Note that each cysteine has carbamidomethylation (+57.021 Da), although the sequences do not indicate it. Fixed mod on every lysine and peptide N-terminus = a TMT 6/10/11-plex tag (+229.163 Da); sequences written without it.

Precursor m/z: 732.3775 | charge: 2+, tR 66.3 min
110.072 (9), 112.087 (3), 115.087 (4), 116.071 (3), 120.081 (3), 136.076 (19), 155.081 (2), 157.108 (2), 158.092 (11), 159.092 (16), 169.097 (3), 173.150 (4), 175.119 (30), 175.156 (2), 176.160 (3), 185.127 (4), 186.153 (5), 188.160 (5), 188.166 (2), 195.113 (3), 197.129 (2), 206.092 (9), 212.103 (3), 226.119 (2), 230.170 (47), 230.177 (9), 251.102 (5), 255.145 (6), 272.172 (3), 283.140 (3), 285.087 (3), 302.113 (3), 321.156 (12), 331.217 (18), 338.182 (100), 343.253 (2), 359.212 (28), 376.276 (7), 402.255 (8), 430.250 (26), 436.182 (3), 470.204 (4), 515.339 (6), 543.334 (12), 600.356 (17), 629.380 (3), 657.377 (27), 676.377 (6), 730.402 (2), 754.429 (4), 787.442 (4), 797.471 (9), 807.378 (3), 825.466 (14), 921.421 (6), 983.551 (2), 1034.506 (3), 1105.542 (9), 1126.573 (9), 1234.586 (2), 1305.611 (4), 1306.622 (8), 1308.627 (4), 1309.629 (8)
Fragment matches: y(1) at 175.119; y(2) at 338.182; y(6) at 807.378; y(8) at 921.421; y(9) at 1034.506; y(10) at 1105.542; b(1) at 359.212; b(2) at 430.250; b(3) at 543.334; b(4) at 600.356; b(5) at 657.377; b(6) at 754.429; b(7) at 825.466; b(9) at 1126.573; y(1)-H2O at 157.108; y(1)-NH3 at 158.092; y(2)-NH3 at 321.156; y(3)-NH3 at 436.182; a(1) at 331.217; a(2) at 402.255; a(3) at 515.339; a(5) at 629.380; a(7) at 797.471; internal-GP at 155.081; internal-PA at 169.097; internal-AL at 185.127; internal-GGP at 212.103; internal-GPA at 226.119; internal-GGPA at 283.140; internal-WD at 302.113; internal-PAWD at 470.204; Imm-R-NH3 at 112.087; Imm-Y at 136.076; Imm-W at 159.092; cleaved tag at 230.170
Candidate sequences:
- EALGGPAWDYR, firm, 99%
Mods: only the fixed ones; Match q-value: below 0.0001; From protein: Inositol 1,4,5-trisphosphate-gated calcium channel ITPR2 (ITPR2, Q14571); Location: 1590-1600; Protein's organism: Homo sapiens; Observed mass: 1462.740 Da

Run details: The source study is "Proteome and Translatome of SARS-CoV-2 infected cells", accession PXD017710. Sample origin: Homo sapiens. The sample: run type: fraction series; material: cells; fraction: 3. Peptides were produced with trypsin as the protease. Run on Q Exactive HF, fragmented with HCD.